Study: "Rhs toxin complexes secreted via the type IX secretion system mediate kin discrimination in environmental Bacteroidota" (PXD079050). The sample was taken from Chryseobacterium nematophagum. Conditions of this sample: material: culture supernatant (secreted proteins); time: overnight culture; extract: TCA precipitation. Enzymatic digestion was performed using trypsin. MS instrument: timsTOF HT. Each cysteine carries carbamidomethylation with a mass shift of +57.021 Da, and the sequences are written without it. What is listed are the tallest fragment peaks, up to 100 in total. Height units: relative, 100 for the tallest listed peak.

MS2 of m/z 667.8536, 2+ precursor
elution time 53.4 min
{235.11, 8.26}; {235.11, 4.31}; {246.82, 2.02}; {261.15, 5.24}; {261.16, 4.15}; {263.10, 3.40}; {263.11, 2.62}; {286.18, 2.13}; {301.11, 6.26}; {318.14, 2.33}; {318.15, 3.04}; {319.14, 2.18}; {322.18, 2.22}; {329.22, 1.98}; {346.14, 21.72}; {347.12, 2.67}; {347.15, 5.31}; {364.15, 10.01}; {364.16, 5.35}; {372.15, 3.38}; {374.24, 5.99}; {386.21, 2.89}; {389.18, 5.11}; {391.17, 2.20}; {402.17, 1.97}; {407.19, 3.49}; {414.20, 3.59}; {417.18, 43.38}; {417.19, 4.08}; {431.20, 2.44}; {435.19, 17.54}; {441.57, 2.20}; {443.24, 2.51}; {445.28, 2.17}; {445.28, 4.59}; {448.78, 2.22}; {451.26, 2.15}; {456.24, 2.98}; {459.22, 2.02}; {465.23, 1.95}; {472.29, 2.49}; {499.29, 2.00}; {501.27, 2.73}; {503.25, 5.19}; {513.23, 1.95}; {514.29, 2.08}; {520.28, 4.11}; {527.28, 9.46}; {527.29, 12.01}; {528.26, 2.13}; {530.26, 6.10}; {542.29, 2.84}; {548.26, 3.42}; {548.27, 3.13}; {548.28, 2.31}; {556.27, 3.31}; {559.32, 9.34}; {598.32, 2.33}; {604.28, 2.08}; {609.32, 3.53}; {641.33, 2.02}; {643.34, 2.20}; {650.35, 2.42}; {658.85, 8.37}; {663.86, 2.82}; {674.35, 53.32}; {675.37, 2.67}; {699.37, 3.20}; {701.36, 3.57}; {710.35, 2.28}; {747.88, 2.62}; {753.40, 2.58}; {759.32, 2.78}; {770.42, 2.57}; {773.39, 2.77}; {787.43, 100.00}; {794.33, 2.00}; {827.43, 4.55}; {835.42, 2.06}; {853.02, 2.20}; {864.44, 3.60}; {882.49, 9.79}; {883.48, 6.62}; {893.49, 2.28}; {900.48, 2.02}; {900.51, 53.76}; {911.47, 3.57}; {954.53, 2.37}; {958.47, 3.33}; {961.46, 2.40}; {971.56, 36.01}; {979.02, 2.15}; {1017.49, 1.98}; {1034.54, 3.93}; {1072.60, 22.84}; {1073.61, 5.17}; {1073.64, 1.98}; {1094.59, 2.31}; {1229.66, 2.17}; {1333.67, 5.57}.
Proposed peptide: DFTAIIDNAINK
Conf.: 99%
Competing matches: n/a
PTMs: none | Formula: C59H95N15O20 | Error: +3.6 ppm | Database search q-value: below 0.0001 | Precursor neutral mass: 1333.693 Da
Fragment annotation: [(261.16, "y2"), (374.24, "y3"), (445.28, "y4"), (559.32, "y5"), (674.35, "y6"), (787.43, "y7"), (900.51, "y8"), (971.56, "y9"), (1072.60, "y10"), (263.10, "b2"), (364.15, "b3"), (435.19, "b4"), (548.27, "b5"), (961.46, "b9"), (542.29, "y5-NH3"), (882.49, "y8-H2O"), (883.48, "y8-NH3"), (954.53, "y9-NH3"), (346.14, "b3-H2O"), (417.18, "b4-H2O"), (530.26, "b5-H2O"), (643.34, "b6-H2O"), (235.11, "a2"), (407.19, "a4"), (658.85, "precursor-H2O++"), (286.18, "int. TAI"), (301.11, "int. DNA"), (456.24, "int. IIDN")]